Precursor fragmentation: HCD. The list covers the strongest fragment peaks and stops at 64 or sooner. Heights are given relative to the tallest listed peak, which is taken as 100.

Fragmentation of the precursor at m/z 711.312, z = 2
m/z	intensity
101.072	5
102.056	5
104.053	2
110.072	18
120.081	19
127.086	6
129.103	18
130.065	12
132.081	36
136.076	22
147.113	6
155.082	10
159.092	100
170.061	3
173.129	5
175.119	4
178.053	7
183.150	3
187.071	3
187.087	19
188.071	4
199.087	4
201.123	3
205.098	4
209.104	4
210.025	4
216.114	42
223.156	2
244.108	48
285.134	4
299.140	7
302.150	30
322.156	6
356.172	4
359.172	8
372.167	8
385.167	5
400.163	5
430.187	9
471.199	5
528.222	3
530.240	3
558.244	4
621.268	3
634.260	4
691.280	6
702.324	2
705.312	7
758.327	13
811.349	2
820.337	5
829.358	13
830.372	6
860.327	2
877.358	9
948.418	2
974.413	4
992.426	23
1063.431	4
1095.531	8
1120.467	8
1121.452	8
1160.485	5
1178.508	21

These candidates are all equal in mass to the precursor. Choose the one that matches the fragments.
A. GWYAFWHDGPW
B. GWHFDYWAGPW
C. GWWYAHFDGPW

C. Totals of matched b and y ions: 9 for A, 7 for B and 12 for C.

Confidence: very high
Fragment ions: 159.092 immonium W, 244.108 b2, 216.114 a2, 302.150 y2, 992.426 y8, 136.076 immonium Y, 1178.508 y9, 187.087 y1-H2O, 120.081 immonium F, 110.072 immonium H, 829.358 y7, 758.327 y6, 155.082 internal GP, 430.187 b3, 372.167 internal YAH, 1120.467 b9, 359.172 y3, 127.086 internal GP-CO, 1160.485 y9-H2O, 400.163 internal HFD, 471.199 internal AHFD, 285.134 internal HF, 558.244 internal WYAH, 974.413 y8-H2O, 209.104 internal AH, 356.172 internal AHF, 205.098 y1, 621.268 y5, 811.349 y7-H2O, 948.418 b7